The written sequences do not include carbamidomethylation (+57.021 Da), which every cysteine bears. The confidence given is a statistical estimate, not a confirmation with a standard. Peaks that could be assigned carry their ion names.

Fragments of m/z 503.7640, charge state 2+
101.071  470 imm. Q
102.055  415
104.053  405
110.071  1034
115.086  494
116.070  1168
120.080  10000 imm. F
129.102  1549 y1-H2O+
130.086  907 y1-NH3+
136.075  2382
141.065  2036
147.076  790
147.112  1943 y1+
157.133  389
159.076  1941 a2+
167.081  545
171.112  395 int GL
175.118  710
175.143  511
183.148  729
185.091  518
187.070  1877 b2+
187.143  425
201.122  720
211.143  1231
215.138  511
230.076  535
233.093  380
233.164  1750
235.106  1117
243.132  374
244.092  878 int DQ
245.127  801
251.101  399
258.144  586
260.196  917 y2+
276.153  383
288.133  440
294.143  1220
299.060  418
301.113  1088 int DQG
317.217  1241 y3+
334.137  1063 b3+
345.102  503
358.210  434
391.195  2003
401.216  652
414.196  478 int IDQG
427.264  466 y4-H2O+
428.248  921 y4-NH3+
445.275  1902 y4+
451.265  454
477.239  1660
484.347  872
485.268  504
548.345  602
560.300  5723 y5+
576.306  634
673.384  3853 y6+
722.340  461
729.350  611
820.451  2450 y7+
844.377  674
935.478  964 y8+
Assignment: ADFIDQGLK
Match confidence: near certain
Mods: none
Chemical formula: C45H71N11O15
Monoisotopic mass: 1005.5131 Da
Matched intensity: 55%
Bonds covered: 8 of 8
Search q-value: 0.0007
Precursor neutral mass: 1005.513 Da
Cleavage: one end was not made by the enzyme

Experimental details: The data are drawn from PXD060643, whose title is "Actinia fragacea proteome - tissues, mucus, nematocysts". Species of origin: Actinia fragacea. Experimental condition: extract: SDT buffer protein extract, trypsin digest. Proteolysis was carried out with trypsin. The peptides were measured on Q Exactive HF.